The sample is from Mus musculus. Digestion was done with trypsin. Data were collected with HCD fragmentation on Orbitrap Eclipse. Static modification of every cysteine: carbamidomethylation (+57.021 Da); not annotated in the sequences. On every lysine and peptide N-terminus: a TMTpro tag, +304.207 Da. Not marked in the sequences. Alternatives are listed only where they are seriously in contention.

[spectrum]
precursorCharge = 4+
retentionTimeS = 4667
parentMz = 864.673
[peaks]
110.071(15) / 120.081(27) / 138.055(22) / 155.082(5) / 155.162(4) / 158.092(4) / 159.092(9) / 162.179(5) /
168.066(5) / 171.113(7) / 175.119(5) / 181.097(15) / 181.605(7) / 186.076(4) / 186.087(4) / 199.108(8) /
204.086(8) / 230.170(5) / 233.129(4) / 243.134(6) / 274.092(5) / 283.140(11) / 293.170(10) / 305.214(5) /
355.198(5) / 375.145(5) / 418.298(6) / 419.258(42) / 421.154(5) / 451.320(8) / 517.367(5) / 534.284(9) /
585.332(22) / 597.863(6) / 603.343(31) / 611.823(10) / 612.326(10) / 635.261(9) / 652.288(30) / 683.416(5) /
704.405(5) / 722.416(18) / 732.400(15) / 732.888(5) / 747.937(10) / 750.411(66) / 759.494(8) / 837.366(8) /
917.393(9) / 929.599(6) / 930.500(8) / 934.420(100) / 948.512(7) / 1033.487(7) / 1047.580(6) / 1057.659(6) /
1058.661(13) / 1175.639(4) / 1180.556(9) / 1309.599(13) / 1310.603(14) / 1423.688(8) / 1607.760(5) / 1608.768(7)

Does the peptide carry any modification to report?
No, none.

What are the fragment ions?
{"175.12": "y1", "652.29": "y5", "837.37": "y7", "934.42": "y8", "1033.49": "y9", "1180.56": "y10", "1309.60": "y11", "1607.76": "y14", "419.26": "b1", "603.34": "b3", "750.41": "b4", "948.51": "b6", "1047.58": "b7", "1175.64": "b9", "158.09": "y1-NH3", "375.15": "y3-NH3", "635.26": "y5-NH3", "917.39": "y8-NH3", "585.33": "b3-H2O", "732.40": "b4-H2O", "930.50": "b6-H2O", "722.42": "a4", "155.08": "internal-PG", "171.11": "internal-PT-CO", "181.10": "internal-PT-H2O", "186.09": "internal-NA", "199.11": "internal-PT", "243.13": "internal-IE", "283.14": "internal-PGQ", "355.20": "internal-PTVG", "421.15": "internal-PYC", "120.08": "Imm-F", "159.09": "Imm-W", "305.21": "cleaved tag", "1310.60": "y11 isotope", "1608.77": "y14 isotope"}

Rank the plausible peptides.
NPSFPTVGAGSEDWVNAIEFVPGQPYCGR (very high)

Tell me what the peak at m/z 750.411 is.
m/z 750.411 is due to b4, that is, the first 4 residues (NPSF), charge 1+.

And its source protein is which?
E3 ubiquitin-protein ligase makorin-1 (Mkrn1, Q9QXP6), residues 153 to 181.

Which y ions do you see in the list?
y1, y5, y7, y8, y9, y10, y11 and y14.

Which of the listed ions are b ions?
b1, b3, b4, b6, b7 and b9.